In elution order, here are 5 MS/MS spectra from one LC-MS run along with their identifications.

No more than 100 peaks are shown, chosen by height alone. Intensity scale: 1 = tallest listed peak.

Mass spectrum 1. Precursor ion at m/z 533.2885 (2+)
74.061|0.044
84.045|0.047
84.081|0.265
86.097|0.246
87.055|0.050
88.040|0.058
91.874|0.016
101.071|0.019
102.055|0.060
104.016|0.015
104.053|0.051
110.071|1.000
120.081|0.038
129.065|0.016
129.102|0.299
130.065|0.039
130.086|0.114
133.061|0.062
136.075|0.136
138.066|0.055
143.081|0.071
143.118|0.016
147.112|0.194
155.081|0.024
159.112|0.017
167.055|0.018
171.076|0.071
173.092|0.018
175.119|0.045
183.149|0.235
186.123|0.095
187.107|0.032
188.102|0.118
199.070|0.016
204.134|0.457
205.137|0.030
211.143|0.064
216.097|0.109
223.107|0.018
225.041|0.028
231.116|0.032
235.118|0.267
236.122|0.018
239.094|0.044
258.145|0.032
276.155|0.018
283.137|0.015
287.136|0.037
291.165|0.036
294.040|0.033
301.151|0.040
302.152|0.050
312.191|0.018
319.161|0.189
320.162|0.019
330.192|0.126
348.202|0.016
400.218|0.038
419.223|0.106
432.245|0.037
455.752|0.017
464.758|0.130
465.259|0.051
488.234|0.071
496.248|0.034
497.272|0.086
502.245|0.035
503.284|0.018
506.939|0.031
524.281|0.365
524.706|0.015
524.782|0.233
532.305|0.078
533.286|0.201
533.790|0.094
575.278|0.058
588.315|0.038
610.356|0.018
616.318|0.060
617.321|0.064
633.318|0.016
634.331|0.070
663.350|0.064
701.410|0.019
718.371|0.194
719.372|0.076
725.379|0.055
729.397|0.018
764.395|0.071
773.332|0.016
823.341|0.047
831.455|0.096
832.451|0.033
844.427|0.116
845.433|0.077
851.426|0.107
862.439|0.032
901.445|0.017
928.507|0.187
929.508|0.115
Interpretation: HPITNAIDGK - 0.99
Peak labels: 147.112 y1, 204.134 y2, 319.161 y3, 432.245 y4, 503.284 y5, 617.321 y6, 718.371 y7, 831.455 y8, 928.507 y9, 464.758 y9^2, 235.118 b2, 348.202 b3, 634.331 b6, 862.439 b8, 129.102 y1-H2O, 130.086 y1-NH3, 186.123 y2-H2O, 187.107 y2-NH3, 301.151 y3-H2O, 455.752 y9-H2O^2, 330.192 b3-H2O, 616.318 b6-H2O, 729.397 b7-H2O, 844.427 b8-H2O, 901.445 b9-H2O, 524.281 prec-H2O^2, 533.286 prec^2, 183.149 PI-CO internal, 188.102 TN-CO internal, 211.143 PI internal, 216.097 TN internal, 287.136 TNA internal, 312.191 PIT internal, 400.218 ITNA internal, 497.272 PITNA internal, 610.356 PITNAI internal, 74.061 imm T, 84.081 imm K-NH3, 86.097 imm L/I, 87.055 imm N, 88.040 imm D, 110.071 imm H, 205.137 y2 13C, 236.122 b2 13C, 320.162 y3 13C, 465.259 y9^2 13C, 524.782 prec-H2O^2 13C, 533.790 prec^2 13C, 719.372 y7 13C, 845.433 b8-H2O 13C, 929.508 y9 13C

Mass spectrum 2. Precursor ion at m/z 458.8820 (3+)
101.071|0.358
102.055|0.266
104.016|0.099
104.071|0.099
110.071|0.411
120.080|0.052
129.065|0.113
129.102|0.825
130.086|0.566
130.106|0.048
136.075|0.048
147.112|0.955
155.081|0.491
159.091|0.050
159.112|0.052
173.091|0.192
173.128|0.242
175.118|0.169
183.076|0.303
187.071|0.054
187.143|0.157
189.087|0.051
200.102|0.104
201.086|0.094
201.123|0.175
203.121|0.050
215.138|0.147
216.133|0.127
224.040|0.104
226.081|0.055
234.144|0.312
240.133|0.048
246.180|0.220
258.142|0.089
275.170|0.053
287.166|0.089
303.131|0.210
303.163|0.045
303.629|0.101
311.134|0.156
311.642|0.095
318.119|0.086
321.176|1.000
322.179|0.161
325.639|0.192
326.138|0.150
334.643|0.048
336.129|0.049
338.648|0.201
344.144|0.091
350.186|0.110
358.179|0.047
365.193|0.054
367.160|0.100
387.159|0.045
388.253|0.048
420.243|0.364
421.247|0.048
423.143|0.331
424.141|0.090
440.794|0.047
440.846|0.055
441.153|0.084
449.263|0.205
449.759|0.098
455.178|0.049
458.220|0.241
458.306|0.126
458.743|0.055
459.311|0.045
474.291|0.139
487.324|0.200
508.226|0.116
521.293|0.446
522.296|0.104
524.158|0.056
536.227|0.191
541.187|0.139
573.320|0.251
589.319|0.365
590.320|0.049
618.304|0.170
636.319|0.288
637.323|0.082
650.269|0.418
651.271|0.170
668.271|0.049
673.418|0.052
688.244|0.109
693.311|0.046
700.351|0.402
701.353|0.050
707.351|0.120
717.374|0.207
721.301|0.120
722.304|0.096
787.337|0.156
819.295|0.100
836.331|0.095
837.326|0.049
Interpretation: EC[Propionamide]HLNADTVSSK - 0.99
Peak labels: 147.112 y1, 234.144 y2, 321.176 y3, 420.243 y4, 521.293 y5, 636.319 y6, 707.351 y7, 441.153 b3, 668.271 b5, 334.643 b5^2, 129.102 y1-H2O, 130.086 y1-NH3, 216.133 y2-H2O, 303.163 y3-H2O, 618.304 y6-H2O, 423.143 b3-H2O, 536.227 b4-H2O, 650.269 b5-H2O, 325.639 b5-H2O^2, 721.301 b6-H2O, 836.331 b7-H2O, 102.055 a1, 173.128 TV-CO internal, 187.071 AD internal, 201.123 TV internal, 365.193 HLN internal, 110.071 imm H, 130.106 y1-H2O 13C, 322.179 y3 13C, 326.138 b5-H2O^2 13C, 421.247 y4 13C, 522.296 y5 13C, 637.323 y6 13C, 651.271 b5-H2O 13C, 722.304 b6-H2O 13C

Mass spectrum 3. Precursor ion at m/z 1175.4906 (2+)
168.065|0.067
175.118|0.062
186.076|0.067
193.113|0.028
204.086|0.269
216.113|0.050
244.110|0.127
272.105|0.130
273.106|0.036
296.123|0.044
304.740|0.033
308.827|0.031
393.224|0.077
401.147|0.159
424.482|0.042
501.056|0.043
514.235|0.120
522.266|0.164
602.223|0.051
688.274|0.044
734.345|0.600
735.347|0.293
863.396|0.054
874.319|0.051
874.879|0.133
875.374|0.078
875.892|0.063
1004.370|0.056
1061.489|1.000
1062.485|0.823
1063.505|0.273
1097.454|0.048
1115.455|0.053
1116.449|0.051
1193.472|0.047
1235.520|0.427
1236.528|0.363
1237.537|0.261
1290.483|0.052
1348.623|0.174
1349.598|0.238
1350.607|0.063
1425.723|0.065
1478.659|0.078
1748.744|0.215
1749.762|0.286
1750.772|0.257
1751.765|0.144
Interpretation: GEGWGDPC[Propionamide]ELC[Propionamide]PTEPDEAFR - 0.90
Peak labels: 175.118 y1, 393.224 y3, 522.266 y4, 734.345 y6, 863.396 y7, 1061.489 y9, 1235.520 y10, 1348.623 y11, 1748.744 y14, 874.879 y14^2, 602.223 b6, 1115.455 b10, 1097.454 b10-H2O, 216.113 GW-CO internal, 244.110 GW internal, 272.105 PC[Propionamide] internal, 401.147 PC[Propionamide]E internal, 514.235 PC[Propionamide]EL internal, 688.274 PC[Propionamide]ELC[Propionamide] internal, 273.106 PC[Propionamide] internal 13C, 735.347 y6 13C, 875.374 y14^2 13C, 1062.485 y9 13C, 1116.449 b10 13C, 1236.528 y10 13C, 1237.537 y10 13C2

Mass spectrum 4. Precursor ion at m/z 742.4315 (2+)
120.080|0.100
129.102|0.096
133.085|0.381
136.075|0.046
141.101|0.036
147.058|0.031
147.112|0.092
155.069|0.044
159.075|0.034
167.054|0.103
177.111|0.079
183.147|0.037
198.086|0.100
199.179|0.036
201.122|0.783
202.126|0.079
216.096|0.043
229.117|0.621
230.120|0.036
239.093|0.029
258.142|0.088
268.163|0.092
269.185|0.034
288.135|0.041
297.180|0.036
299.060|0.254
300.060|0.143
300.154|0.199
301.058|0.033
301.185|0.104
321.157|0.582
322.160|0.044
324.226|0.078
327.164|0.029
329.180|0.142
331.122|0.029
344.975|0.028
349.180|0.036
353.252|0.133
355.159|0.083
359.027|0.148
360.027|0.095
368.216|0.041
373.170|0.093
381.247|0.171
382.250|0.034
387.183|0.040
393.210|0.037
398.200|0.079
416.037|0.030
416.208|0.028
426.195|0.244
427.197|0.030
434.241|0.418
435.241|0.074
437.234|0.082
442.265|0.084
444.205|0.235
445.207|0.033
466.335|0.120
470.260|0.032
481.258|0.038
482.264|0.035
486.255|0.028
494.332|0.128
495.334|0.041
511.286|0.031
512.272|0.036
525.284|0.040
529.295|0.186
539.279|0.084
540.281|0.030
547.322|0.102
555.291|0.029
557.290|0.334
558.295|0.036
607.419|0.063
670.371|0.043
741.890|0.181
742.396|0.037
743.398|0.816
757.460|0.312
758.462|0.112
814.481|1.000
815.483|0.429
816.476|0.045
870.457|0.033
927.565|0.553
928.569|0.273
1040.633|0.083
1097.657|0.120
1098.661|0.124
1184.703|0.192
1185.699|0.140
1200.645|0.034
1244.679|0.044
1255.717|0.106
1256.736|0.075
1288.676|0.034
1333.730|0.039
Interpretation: DIASGLIGPLIIC[Propionamide]K - 0.99
Peak labels: 147.112 y1, 321.157 y2, 434.241 y3, 547.322 y4, 757.460 y6, 814.481 y7, 927.565 y8, 1184.703 y11, 229.117 b2, 300.154 b3, 387.183 b4, 444.205 b5, 557.290 b6, 670.371 b7, 129.102 y1-H2O, 426.195 b5-H2O, 539.279 b6-H2O, 201.122 a2, 529.295 a6, 159.075 AS internal, 198.086 ASG-H2O internal, 216.096 ASG internal, 258.142 SGL internal, 268.163 IGP internal, 288.135 IC[Propionamide] internal, 324.226 PLI internal, 329.180 IASG internal, 381.247 LIGP internal, 202.126 a2 13C, 230.120 b2 13C, 322.160 y2 13C, 382.250 LIGP internal 13C, 427.197 b5-H2O 13C, 435.241 y3 13C, 445.207 b5 13C, 540.281 b6-H2O 13C, 558.295 b6 13C, 758.462 y6 13C, 815.483 y7 13C, 928.569 y8 13C, 1185.699 y11 13C

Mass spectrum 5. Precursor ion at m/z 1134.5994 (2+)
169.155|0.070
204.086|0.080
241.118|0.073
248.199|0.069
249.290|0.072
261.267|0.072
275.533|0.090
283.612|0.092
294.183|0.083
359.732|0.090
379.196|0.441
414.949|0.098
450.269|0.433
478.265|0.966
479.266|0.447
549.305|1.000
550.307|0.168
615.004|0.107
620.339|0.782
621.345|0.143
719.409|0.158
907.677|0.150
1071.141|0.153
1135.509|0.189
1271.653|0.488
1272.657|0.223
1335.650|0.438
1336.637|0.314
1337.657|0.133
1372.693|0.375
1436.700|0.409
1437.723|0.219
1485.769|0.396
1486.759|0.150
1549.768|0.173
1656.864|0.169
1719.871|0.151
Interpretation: [Gln->pyro-Glu]-QPIGVAAVITPWNFPSAM[Oxidation]ITR - 0.90
Peak labels: 1335.650 y11, 1436.700 y12, 1549.768 y13, 1719.871 y15, 379.196 b4, 478.265 b5, 549.305 b6, 620.339 b7, 719.409 b8, 1271.653 y11-CH4SO, 1372.693 y12-CH4SO, 294.183 a3, 450.269 a5, 479.266 b5 13C, 550.307 b6 13C, 621.345 b7 13C, 1272.657 y11-CH4SO 13C

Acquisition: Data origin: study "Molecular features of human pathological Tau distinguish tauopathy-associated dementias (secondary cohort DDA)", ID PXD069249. Sample: Homo sapiens. Brain homogenised, sarkosyl-insoluble fraction isolated, FASP digestion with trypsin, C18 desalting; nanoLC (120 min gradient, C18) on Q Exactive, label-free DDA with HCD. Conditions of this sample: material: brain tissue, Brodmann area 39; extract: sarkosyl-insoluble fraction; clinical group: Pick's disease. The protein sample was treated with trypsin for digestion. The fragmentation method was HCD, and the measurements were made on Q Exactive HF.